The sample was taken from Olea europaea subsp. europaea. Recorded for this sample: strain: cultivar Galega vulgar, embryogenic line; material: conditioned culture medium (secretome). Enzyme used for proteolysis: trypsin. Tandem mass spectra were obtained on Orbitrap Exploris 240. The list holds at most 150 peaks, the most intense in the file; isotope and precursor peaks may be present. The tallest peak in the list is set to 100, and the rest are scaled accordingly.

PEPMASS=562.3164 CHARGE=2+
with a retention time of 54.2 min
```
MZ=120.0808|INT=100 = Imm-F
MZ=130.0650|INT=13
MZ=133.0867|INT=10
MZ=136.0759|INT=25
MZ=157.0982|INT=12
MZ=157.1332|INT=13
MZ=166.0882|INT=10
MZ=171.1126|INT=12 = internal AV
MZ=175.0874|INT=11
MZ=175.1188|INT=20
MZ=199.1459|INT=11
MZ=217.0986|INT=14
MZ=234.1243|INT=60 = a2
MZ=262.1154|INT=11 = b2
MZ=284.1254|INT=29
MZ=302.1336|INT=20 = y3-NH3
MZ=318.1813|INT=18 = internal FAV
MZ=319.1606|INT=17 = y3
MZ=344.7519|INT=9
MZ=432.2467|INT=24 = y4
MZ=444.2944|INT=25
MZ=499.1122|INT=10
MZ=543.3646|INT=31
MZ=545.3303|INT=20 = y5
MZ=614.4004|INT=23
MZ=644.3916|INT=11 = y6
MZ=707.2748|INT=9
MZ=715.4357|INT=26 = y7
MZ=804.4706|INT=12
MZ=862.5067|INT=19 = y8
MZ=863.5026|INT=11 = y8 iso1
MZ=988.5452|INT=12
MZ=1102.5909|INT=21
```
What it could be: {"NFFAVILGDK": "90%"}
PTMs: none
Precursor error: +9.7 ppm
Bonds covered: 6 of 9
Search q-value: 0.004
Measured neutral mass: 1122.618 Da
Stretches of unproven order: N1-F2, G8-K10